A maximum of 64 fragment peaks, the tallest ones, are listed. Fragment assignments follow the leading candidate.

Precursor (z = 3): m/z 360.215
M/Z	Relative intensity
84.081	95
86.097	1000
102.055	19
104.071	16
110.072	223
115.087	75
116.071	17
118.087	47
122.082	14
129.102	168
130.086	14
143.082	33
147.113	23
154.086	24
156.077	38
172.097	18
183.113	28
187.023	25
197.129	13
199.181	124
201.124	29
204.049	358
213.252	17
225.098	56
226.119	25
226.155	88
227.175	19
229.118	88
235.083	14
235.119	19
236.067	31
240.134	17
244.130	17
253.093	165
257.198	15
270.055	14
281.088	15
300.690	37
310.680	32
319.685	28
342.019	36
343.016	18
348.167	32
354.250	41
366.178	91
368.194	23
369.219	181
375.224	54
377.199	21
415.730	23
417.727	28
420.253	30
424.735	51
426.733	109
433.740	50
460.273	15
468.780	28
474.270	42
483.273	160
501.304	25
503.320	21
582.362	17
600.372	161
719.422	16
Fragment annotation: {"118.087": "y1", "375.224": "y3", "503.320": "y4", "600.372": "y5", "300.690": "y5(2+)", "369.219": "y6(2+)", "426.733": "y7(2+)", "483.273": "y8(2+)", "227.175": "b2", "240.134": "b4(2+)", "229.118": "y2-H2O", "582.362": "y5-H2O", "719.422": "y6-H2O", "417.727": "y7-H2O(2+)", "474.270": "y8-H2O(2+)", "199.181": "a2", "225.098": "DH-CO internal", "226.155": "PK internal", "235.119": "HP internal", "253.093": "DH internal", "257.198": "KK internal", "354.250": "PKK internal", "366.178": "LDH internal", "84.081": "imm(K-NH3)", "86.097": "imm(L/I)", "102.055": "imm(E)", "110.072": "imm(H)"}
Top hit: LLDHPKKEV
P(correct): 99%
Competing matches: nothing close
Elemental formula: C49H83N13O14
Bond coverage: 7 of 8
Source protein: Catenin delta-1 (CTNND1, O60716)
Position in protein: 416-424
Precursor neutral mass: 1077.623 Da

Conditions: Source organism: Homo sapiens. Enzyme: none (no digestion step). MS/MS on Q Exactive HF, fragmentation by HCD.